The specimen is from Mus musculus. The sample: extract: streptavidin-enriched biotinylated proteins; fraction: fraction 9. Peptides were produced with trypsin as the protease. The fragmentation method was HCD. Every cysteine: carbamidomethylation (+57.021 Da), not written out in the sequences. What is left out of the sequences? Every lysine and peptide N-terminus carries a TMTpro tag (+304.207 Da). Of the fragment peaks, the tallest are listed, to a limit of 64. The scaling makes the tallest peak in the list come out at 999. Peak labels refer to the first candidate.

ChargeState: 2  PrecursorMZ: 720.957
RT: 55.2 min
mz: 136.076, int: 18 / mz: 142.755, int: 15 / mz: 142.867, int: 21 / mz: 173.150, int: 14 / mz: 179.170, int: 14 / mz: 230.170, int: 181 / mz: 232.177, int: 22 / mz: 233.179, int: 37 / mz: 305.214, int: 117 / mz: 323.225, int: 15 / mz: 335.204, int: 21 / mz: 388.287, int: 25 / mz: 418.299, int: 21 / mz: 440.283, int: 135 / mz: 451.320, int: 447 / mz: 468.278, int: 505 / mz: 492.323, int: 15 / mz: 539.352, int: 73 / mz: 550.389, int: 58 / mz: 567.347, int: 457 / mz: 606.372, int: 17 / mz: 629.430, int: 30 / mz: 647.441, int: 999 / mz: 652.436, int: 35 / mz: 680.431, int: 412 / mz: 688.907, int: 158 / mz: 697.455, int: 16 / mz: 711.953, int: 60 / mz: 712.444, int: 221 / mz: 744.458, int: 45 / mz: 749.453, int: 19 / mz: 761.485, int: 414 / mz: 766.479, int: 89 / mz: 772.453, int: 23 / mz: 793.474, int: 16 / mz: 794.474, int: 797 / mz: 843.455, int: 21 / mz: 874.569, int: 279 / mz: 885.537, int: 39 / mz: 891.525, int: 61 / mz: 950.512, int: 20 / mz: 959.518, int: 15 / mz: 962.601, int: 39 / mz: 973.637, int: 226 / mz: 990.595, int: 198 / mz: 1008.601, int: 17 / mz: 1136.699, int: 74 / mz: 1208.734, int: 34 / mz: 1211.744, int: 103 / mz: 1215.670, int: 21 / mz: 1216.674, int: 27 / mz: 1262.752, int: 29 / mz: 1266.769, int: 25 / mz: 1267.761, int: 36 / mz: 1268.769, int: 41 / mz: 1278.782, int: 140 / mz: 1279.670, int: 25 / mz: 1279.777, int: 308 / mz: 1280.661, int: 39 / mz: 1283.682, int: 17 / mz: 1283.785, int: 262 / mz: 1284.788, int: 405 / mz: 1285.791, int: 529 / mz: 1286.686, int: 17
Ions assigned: 451.320 is y1; 550.389 is y2; 647.441 is y3; 761.485 is y4; 874.569 is y5; 973.637 is y6; 468.278 is b1; 567.347 is b2; 680.431 is b3; 794.474 is b4; 891.525 is b5; 990.595 is b6; 629.430 is y3-H2O; 744.458 is y4-NH3; 440.283 is a1; 539.352 is a2; 652.436 is a3; 766.479 is a4; 962.601 is a6; 711.953 is precursor-H2O++; 712.444 is precursor-NH3++; 136.076 is Y immonium; 305.214 is whole tag
Peptide: YVLNPVK, almost certain, 99%
Calculated mass: 1439.8997 Da
Intensity explained: 66%
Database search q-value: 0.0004
Neutral mass: 1439.899 Da
Cleavage: one end was not made by the enzyme
Order taken from the database: none